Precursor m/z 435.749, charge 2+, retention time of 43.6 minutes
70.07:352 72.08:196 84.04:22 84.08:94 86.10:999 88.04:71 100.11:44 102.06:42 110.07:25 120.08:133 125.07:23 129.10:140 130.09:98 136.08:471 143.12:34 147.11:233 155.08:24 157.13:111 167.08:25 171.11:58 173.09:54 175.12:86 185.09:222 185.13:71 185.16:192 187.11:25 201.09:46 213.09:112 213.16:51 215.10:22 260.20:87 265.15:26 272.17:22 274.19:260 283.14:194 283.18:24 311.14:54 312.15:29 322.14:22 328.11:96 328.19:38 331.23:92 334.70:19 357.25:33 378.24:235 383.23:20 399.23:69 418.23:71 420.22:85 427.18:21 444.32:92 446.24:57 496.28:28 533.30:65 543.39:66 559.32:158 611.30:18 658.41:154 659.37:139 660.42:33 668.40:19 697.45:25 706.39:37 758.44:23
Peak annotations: imm. P at 70.07, imm. V at 72.08, imm. K-NH3 at 84.08, imm. L/I at 86.10, a(1) at 88.04, y(1)-H2O at 129.10, y(1)-NH3 at 130.09, y(1) at 147.11, int(LA-CO) at 157.13, a(2) at 185.09, int(LA) at 185.13, int(VL-CO) at 185.16, int(DV-CO) at 187.11, b(2) at 213.09, int(VL) at 213.16, int(DV) at 215.10, y(2) at 260.20, int(PDV) at 312.15, b(3) at 328.11, int(DVL) at 328.19, y(3) at 331.23, y(7)²⁺ at 378.24, b(4) at 427.18, y(4) at 444.32, y(5) at 543.39, b(6) at 611.30, y(6) at 658.41
Peptide call: DPDVLAIK (prob. 99%)
Molecular formula: C39H67N9O13
Theoretical neutral mass: 869.4858 Da
Matched intensity: 60%
Backbone bonds with an ion: 7 of 7
Protein match: Polyphosphate kinase (ppk, A1B1L3)

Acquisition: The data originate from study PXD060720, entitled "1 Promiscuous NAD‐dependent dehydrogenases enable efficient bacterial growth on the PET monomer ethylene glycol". Derived from Paracoccus denitrificans SD1. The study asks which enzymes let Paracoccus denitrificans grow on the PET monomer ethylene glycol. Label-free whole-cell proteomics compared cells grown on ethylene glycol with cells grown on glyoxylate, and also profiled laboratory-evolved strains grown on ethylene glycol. The sample: material: cells. The peptides result from digestion with trypsin. Mass spectrometer: Orbitrap Exploris 480. Fragmentation method: HCD.